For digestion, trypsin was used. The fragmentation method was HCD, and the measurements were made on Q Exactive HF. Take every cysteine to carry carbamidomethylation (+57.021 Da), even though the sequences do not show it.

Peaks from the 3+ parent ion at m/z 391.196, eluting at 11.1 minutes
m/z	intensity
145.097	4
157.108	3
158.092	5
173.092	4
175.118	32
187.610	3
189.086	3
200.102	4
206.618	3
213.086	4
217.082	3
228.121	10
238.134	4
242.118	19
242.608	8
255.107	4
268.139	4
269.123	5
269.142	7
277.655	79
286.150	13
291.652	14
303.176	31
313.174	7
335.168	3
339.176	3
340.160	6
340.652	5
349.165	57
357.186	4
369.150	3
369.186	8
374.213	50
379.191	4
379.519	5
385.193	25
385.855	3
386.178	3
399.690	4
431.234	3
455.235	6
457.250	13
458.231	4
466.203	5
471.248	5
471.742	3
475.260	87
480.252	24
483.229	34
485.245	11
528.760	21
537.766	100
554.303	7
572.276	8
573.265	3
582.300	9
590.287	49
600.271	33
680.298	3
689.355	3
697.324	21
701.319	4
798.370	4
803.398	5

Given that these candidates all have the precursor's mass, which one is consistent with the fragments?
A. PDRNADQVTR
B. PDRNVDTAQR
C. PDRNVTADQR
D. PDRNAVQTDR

Best fit: B
Matched b and y ions stand at 9 for A, 21 for B, 13 for C and 9 for D.

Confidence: almost certain, 99%
Identified fragments: int. TA-CO (145.097), y1-H2O (157.108), y1-NH3 (158.092), int. TA (173.092), y1 (175.118), y3++ (187.610), int. DT-CO (189.086), int. AQ (200.102), b2 (213.086), int. DT (217.082), y4++ (238.134), b4++ (242.118), y2-NH3 (286.150), b5++ (291.652), y2 (303.176), b6-H2O++ (340.160), b6-NH3++ (340.652), b6++ (349.165), y3-NH3 (357.186), b3 (369.186), y3 (374.213), precursor-H2O+++ (385.193), int. DRN (386.178), b7++ (399.690), a4 (455.235), y4-H2O (457.250), y4-NH3 (458.231), b4-NH3 (466.203), y8-H2O++ (471.248), y8-NH3++ (471.742), y4 (475.260), y8++ (480.252), b4 (483.229), int. DRNV (485.245), y9-H2O++ (528.760), y9++ (537.766), a5 (554.303), y5-H2O (572.276), y5-NH3 (573.265), b5 (582.300), y5 (590.287), b6-NH3 (680.298), y6 (689.355), b6 (697.324), b7 (798.370), y7 (803.398)